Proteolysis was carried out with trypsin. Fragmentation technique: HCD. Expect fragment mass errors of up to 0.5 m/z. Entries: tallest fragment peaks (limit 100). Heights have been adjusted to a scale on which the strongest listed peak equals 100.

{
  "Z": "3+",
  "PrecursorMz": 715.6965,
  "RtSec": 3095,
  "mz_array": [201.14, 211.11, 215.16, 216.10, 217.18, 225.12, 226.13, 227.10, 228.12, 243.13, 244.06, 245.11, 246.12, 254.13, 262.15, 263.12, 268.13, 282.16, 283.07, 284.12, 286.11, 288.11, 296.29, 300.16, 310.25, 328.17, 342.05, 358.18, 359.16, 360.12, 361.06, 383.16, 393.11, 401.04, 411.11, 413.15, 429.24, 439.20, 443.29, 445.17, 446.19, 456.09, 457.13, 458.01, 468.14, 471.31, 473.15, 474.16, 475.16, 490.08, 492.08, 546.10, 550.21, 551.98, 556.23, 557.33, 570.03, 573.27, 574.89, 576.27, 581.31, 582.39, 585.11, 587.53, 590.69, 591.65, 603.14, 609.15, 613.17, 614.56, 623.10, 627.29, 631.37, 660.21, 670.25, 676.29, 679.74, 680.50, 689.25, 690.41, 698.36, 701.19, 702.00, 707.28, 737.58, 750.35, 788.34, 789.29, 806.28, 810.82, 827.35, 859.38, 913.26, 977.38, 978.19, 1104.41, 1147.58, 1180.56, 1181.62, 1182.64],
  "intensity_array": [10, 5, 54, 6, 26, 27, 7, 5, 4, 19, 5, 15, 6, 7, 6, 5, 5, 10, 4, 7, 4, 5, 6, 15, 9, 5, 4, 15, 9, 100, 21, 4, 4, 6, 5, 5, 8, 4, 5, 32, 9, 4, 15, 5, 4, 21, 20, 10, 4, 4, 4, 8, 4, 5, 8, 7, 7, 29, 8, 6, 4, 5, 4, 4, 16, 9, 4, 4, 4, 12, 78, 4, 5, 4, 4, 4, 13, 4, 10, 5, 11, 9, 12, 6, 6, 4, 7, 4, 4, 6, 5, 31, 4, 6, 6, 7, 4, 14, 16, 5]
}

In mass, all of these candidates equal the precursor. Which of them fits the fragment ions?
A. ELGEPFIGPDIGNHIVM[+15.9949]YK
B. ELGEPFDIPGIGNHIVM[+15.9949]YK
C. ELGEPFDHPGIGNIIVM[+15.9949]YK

B = ELGEPFDIPGIGNHIVM[+15.9949]YK.

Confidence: 0.99
Assigned peaks: 623.10 is y11 2+, 215.16 is a2, 859.38 is y15 2+, 573.27 is y15 3+, 225.12 is b2-H2O, 243.13 is b2, 300.16 is b3, 457.13 is y3, 679.74 is y12 2+, 282.16 is b3-H2O, 310.25 is y2, 429.24 is b4, 556.23 is y4, 977.38 is y8, 458.01 is y3 M+1, 806.28 is y6, 1147.58 is y10